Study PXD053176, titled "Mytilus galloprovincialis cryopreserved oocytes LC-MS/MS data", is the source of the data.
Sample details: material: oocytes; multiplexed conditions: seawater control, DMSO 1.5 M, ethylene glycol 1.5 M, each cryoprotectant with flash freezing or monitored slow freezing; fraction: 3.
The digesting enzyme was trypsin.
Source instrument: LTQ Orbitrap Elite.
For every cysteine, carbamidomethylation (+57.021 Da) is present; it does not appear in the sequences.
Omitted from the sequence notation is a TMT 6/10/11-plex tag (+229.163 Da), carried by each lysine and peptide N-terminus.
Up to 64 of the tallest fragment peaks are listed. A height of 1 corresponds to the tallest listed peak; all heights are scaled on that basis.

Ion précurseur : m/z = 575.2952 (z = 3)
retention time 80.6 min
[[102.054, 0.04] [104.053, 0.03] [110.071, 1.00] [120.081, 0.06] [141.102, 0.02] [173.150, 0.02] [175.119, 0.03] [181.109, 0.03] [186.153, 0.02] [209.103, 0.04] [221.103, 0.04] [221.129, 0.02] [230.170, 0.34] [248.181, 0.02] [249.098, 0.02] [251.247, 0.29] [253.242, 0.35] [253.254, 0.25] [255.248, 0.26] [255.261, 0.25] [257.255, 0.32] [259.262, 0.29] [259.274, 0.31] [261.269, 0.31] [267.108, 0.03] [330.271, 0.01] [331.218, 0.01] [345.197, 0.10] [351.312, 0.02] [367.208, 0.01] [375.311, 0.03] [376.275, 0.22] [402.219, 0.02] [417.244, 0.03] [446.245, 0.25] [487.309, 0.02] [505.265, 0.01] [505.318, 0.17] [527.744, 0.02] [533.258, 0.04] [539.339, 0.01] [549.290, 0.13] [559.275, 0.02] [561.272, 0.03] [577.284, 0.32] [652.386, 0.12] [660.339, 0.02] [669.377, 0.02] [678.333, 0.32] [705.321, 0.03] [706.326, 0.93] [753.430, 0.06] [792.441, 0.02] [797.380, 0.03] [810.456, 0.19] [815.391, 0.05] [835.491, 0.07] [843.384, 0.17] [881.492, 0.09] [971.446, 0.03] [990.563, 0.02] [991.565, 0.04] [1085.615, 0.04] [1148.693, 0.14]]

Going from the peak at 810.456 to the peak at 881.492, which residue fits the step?
A difference of 71.036 is observed; it matches alanine (A), residue mass 71.037.

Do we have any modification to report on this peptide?
No, nothing to report.

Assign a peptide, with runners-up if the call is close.
DTMEHAGTFEK
P(correct): 99%

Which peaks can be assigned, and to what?
376.28 → y1
505.32 → y2
652.39 → y3
753.43 → y4
810.46 → y5
881.49 → y6
345.20 → b1
446.25 → b2
577.28 → b3
706.33 → b4
843.38 → b5
971.45 → b7
487.31 → y2-H2O
792.44 → y5-H2O
559.28 → b3-H2O
527.74 → b8-H2O²⁺
549.29 → a3
678.33 → a4
815.39 → a5
181.11 → internal-HA-CO
209.10 → internal-HA
249.10 → internal-EH-H2O
267.11 → internal-EH
102.05 → Imm-E
104.05 → Imm-M
110.07 → Imm-H
120.08 → Imm-F
230.17 → whole tag

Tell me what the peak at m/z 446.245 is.
Peak m/z 446.245 -> b2: the first 2 residues (DT), charge 1+.

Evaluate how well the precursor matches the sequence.
We calculate m/z 575.2957, so the error is -0.9 ppm.

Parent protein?
Solute carrier family 26, member 5 (MGAL_10B073175, A0A8B6BRP8), residues 788 to 798.